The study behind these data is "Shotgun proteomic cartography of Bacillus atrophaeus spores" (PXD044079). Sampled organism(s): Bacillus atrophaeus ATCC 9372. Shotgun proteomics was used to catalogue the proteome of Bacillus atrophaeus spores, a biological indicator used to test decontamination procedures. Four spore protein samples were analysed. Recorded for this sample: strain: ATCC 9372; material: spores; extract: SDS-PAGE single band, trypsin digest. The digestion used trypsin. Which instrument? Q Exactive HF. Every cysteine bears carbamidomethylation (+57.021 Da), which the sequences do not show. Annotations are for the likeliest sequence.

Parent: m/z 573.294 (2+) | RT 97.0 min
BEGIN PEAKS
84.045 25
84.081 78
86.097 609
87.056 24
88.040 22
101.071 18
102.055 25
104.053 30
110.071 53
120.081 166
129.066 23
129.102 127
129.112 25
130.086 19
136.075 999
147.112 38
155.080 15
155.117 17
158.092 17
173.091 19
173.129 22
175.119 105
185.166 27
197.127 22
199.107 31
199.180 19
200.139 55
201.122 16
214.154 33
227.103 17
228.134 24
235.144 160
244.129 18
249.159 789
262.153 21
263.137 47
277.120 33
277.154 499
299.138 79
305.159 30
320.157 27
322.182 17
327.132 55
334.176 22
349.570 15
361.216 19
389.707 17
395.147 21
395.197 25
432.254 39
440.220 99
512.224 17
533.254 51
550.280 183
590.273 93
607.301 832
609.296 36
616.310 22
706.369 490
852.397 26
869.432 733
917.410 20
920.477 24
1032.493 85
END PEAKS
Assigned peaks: 175.119 = y1 +R | 550.280 = y4 +PMF | 607.301 = y5 +G | 706.369 = y6 +V | 869.432 = y7 +Y | 1032.493 = y8 +Y | 277.154 = b2 +LY | 440.220 = b3 +Y | 158.092 = y1-NH3 | 305.159 = y2-NH3 | 533.254 = y4-NH3 | 590.273 = y5-NH3 | 249.159 = a2 | 155.080 = internal GP | 235.144 = internal YV-CO | 263.137 = internal YV | 299.138 = internal YY-CO | 320.157 = internal YVG | 327.132 = internal YY | 86.097 = Imm-L/I | 104.053 = Imm-M | 120.081 = Imm-F | 129.112 = Imm-R | 136.075 = Imm-Y
Putative peptide: LYYVGPMFR, 99%
Modified residues: none; Calculated monoisotopic mass: 1144.5739 Da; Intensity explained: 84%; Bonds covered: 6 of 8; Protein match: Histidine--tRNA ligase (hisS, A0ABM5LZI4); Position in protein: 105-113; Species: Bacillus atrophaeus; Precursor neutral mass: 1144.573 Da; Order taken from the database: P6-F8